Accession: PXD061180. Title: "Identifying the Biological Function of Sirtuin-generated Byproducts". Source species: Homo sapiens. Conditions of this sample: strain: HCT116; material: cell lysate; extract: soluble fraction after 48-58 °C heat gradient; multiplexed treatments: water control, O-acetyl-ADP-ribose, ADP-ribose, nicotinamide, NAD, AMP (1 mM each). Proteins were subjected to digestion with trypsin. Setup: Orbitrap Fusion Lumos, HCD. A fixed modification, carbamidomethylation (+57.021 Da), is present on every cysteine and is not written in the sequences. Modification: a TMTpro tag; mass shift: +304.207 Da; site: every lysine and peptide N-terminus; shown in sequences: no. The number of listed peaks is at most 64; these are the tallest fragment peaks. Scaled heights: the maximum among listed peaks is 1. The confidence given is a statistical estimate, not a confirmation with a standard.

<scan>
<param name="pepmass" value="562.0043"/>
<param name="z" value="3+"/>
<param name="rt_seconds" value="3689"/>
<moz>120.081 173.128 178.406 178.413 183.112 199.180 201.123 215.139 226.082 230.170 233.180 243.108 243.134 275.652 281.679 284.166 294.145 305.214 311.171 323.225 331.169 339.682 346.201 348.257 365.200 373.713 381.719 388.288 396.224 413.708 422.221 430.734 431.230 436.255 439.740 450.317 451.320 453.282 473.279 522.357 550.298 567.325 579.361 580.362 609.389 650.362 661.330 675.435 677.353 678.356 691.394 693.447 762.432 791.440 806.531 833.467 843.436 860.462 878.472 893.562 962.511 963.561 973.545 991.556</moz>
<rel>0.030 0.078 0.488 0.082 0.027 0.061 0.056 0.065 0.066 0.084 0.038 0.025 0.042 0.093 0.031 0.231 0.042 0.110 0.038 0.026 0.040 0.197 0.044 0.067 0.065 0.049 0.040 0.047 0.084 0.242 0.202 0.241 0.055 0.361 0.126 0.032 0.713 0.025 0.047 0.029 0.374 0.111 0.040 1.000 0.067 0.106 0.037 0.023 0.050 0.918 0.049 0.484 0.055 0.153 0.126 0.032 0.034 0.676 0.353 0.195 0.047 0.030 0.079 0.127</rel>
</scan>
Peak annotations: y1 +K = 451.320, y2 +E = 580.362, y3 +L = 693.447, y4 +L = 806.531, y5 +S = 893.562, b1 +M = 436.255, b2 +N = 550.298, b3 +Q = 678.356, b4 +L = 791.440, b5 +S = 878.472, b6 +L = 991.556, y2-18^2 = 281.679, y3-18 = 675.435, b3-17 = 661.330, b5-18 = 860.462, b6-18 = 973.545, a3 = 650.362, a6 = 963.561, internal-LS-28 = 173.128, internal-LS-18 = 183.112, internal-LS = 201.123, internal-LE-28 = 215.139, internal-NQ = 243.108, internal-LE = 243.134, whole tag = 305.214
Leading candidate: MNQLSLLEK
P(correct): 0.99
Lower-ranked matches: -
Modifications: only the fixed ones
Molecular formula: C62[13C]14H132N14[15N]4O21S
Calculated monoisotopic mass: 1682.9886 Da
Mass error: +1.5 ppm
Share of listed intensity explained: 65%
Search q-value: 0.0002
Source protein: EH domain-binding protein 1 (EHBP1, Q8NDI1)
Location: 1133-1141
Protein's organism: Homo sapiens
Stretches of unproven order: none